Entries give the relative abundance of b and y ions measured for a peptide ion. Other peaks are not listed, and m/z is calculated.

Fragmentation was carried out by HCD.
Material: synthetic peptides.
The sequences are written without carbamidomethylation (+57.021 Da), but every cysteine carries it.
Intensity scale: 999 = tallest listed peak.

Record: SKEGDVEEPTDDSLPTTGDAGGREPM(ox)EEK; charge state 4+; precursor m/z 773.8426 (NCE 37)
147.113 149 = y1;
203.103 40 = y3(2+);
216.134 163 = b2;
276.155 206 = y2;
325.147 9 = y5(2+);
345.177 78 = b3;
373.172 64 = b7(2+);
402.198 24 = b4;
405.198 56 = y3;
412.184 18 = y11(3+);
437.693 9 = b8(2+);
486.219 24 = b9(2+);
517.225 164 = b5;
524.740 9 = y9(2+);
530.907 140 = y15(3+);
536.743 9 = b10(2+);
552.233 20 = y4;
560.259 204 = y10(2+);
594.257 26 = b11(2+);
616.294 160 = b6;
617.772 36 = y11(2+);
646.283 117 = y12(2+);
649.286 146 = y5;
651.770 8 = b12(2+);
674.297 17 = y19(3+);
695.286 44 = b13(2+);
696.807 337 = y13(2+);
740.330 19 = y21(3+);
745.336 196 = b7;
747.330 366 = y14(2+);
778.329 55 = y6;
795.857 999 = y15(2+);
815.361 19 = b24(3+);
826.359 11 = y23(3+);
852.399 44 = y16(2+);
874.379 357 = b8;
895.915 28 = y17(2+);
934.430 17 = y7;
953.428 26 = y18(2+);
971.432 15 = b9;
991.451 35 = y8;
1010.942 11 = y19(2+);
1048.473 84 = y9;
1061.466 21 = y20(2+);
1072.479 28 = b10;
1119.510 107 = y10;
1187.506 34 = b11;
1234.537 28 = y11;
1288.569 10 = y24(2+);
1291.558 71 = y12;
1302.533 40 = b12;
1374.593 29 = y26(2+);
1389.565 75 = b13;
1392.606 64 = y13;
1493.654 30 = y14;
1502.649 25 = b14;
1590.706 31 = y15

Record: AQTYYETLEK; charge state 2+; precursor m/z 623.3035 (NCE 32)
147.113 162 = y1;
200.103 999 = b2;
276.155 194 = y2;
301.151 221 = b3;
389.239 192 = y3;
391.700 12 = y6(2+);
473.232 54 = y7(2+);
490.287 405 = y4;
619.330 352 = y5;
782.393 763 = y6;
857.368 4 = b7;
945.456 466 = y7;
1046.504 969 = y8

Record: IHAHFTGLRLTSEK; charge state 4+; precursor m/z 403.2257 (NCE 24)
147.113 205 = y1;
230.127 70 = b4(2+);
251.150 119 = b2;
303.661 28 = b5(2+);
322.187 32 = b3;
354.185 25 = b6(2+);
384.552 27 = y10(3+);
416.572 20 = b11(3+);
430.238 69 = y11(3+);
452.267 230 = y8(2+);
453.917 344 = y12(3+);
459.246 148 = b4;
488.597 18 = b13(3+);
499.604 999 = y13(3+);
502.790 356 = y9(2+);
576.325 253 = y10(2+);
577.319 61 = y5;
644.854 119 = y11(2+);
667.870 60 = b12(2+);
680.373 27 = y12(2+)

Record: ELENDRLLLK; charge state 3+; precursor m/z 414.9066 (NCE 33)
147.113 999 = y1;
243.134 43 = b2;
260.197 478 = y2;
321.737 126 = y5(2+);
373.281 97 = y3;
379.250 144 = y6(2+);
436.272 453 = y7(2+);
486.365 53 = y4;
500.793 526 = y8(2+);
557.335 37 = y9(2+);
642.466 56 = y5;
757.493 67 = y6;
871.536 65 = y7;
1000.579 20 = y8

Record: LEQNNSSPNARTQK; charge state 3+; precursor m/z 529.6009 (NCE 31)
147.113 191 = y1;
243.134 461 = b2;
407.730 502 = y7(2+);
451.246 317 = y8(2+);
494.762 350 = y9(2+);
551.784 422 = y10(2+);
608.805 813 = y11(2+);
672.834 999 = y12(2+);
737.356 768 = y13(2+);
814.453 480 = y7

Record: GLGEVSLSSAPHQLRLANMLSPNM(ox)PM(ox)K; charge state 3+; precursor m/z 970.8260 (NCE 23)
147.113 62 = y1;
171.113 140 = b2;
228.134 198 = b3;
357.177 584 = b4;
391.201 364 = y3;
456.245 527 = b5;
543.277 343 = b6;
656.361 289 = b7;
743.393 193 = b8;
749.332 336 = y6;
767.881 206 = y13(2+);
830.425 103 = b9;
836.364 194 = y7;
858.973 179 = b17(2+);
888.452 78 = y15(2+);
901.463 265 = b10;
915.995 93 = b18(2+);
981.515 91 = b19(2+);
1005.508 999 = y17(2+);
1038.057 205 = b20(2+);
1041.026 334 = y18(2+);
1080.489 73 = y9;
1081.573 204 = b21(2+);
1084.542 501 = y19(2+);
1128.058 900 = y20(2+);
1184.600 470 = y21(2+);
1194.532 176 = y10;
1228.116 917 = y22(2+);
1263.633 91 = b13;
1265.569 92 = y11;
1277.651 178 = y23(2+);
1370.683 80 = y25(2+)

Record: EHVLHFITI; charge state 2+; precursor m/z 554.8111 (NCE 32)
132.102 216 = y1;
233.150 914 = y2;
267.109 508 = b2;
308.664 475 = b5(2+);
346.234 16 = y3;
366.177 361 = b3;
382.198 634 = b6(2+);
438.740 117 = b7(2+);
479.261 209 = b4;
489.264 63 = b8(2+);
490.290 26 = y8(2+);
493.302 14 = y4;
616.320 999 = b5;
630.361 55 = y5;
743.445 34 = y6;
763.389 740 = b6;
842.513 53 = y7;
876.473 201 = b7;
977.520 32 = b8

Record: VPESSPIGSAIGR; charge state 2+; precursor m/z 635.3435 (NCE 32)
175.119 19 = y1;
197.128 142 = b2;
232.140 42 = y2;
326.171 98 = b3;
345.224 24 = y3;
385.730 84 = y8(2+);
413.203 47 = b4;
416.262 33 = y4;
429.246 19 = y9(2+);
500.235 55 = b5;
503.294 47 = y5;
537.283 5 = y11(2+);
560.315 223 = y6;
585.809 886 = y12(2+);
597.288 3 = b6;
673.399 71 = y7;
767.393 2 = b8;
770.452 999 = y8;
857.484 274 = y9;
925.463 3 = b10;
944.516 623 = y10;
1038.547 5 = b11;
1073.559 424 = y11;
1170.611 101 = y12

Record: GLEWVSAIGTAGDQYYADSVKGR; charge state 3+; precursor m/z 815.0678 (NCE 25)
171.113 108 = b2;
175.119 15 = y1;
232.140 23 = y2;
273.672 13 = y5(2+);
300.155 132 = b3;
360.235 29 = y3;
486.235 146 = b4;
546.336 52 = y5;
585.303 182 = b5;
593.796 15 = y10(2+);
651.310 13 = y11(2+);
672.335 37 = b6;
679.820 105 = y12(2+);
715.339 104 = y13(2+);
732.400 26 = y7;
743.372 99 = b7;
765.863 129 = y14(2+);
794.374 808 = y15(2+);
850.916 411 = y16(2+);
856.456 58 = b8;
886.434 250 = y17(2+);
895.463 40 = y8;
929.950 999 = y18(2+);
979.484 404 = y19(2+);
1058.526 21 = y9;
1072.524 226 = y20(2+);
1137.045 59 = y21(2+);
1186.585 24 = y10;
1358.634 51 = y12;
1429.671 27 = y13;
1587.740 17 = y15

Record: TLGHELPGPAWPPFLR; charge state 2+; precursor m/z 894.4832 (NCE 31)
175.119 28 = y1;
215.139 9 = b2;
272.160 3 = b3;
288.203 5 = y2;
409.219 109 = b4;
435.271 4 = y3;
532.324 26 = y4;
538.262 280 = b5;
625.856 14 = y11(2+);
629.377 214 = y5;
651.346 216 = b6;
677.351 2 = b13(2+);
748.399 10 = b7;
758.907 25 = y13(2+);
787.417 22 = y14(2+);
805.420 13 = b8;
815.456 35 = y6;
843.959 4 = y15(2+);
886.493 5 = y7;
973.510 14 = b10;
983.546 53 = y8;
1040.568 68 = y9;
1137.620 999 = y10;
1159.589 29 = b11;
1250.704 189 = y11;
1256.642 3 = b12;
1379.747 112 = y12;
1516.806 5 = y13;
1573.827 15 = y14;
1613.848 2 = b15